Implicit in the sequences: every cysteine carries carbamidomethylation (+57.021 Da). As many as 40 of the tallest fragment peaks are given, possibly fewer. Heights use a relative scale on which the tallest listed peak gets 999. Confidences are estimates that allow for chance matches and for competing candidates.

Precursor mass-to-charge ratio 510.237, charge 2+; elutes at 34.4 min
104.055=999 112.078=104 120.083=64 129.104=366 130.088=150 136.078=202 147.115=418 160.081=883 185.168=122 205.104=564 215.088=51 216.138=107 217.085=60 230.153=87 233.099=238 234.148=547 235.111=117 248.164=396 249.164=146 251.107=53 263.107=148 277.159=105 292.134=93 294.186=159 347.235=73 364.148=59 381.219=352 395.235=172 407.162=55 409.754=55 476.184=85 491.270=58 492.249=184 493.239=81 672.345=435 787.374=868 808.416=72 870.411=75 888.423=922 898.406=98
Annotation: 147.115 y1 +K; 294.186 y2 +F; 381.219 y3 +S; 672.345 y5 +YQ; 787.374 y6 +D; 888.423 y7 +T; 233.099 b2 +MT; 129.104 y1-H2O; 130.088 y1-NH3; 277.159 y2-NH3; 491.270 y4-H2O; 492.249 y4-NH3; 870.411 y7-H2O; 215.088 b2-H2O; 205.104 a2; 217.085 internal TD; 235.111 internal SF; 292.134 internal YQ; 407.162 internal DYQ; 104.055 immonium M; 120.083 immonium F; 136.078 immonium Y
Possible identities:
1. MTDYQSFK | 0.99
Mods: none; Molecular formula: C45H66N10O15S; Theoretical neutral mass: 1018.4430 Da; Explained intensity: 67%; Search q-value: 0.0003; Protein match: Glycine cleavage system H protein (gcvH, A0A1D2LX22); Protein's organism: Brochothrix thermosphacta; Precursor neutral mass: 1018.459 Da; Stretches of unproven order: Y4-Q5

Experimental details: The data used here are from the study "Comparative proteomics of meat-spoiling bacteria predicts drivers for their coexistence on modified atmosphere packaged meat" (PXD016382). Digestion protease: trypsin. Mass spectrometer Q Exactive HF-X, fragmentation HCD.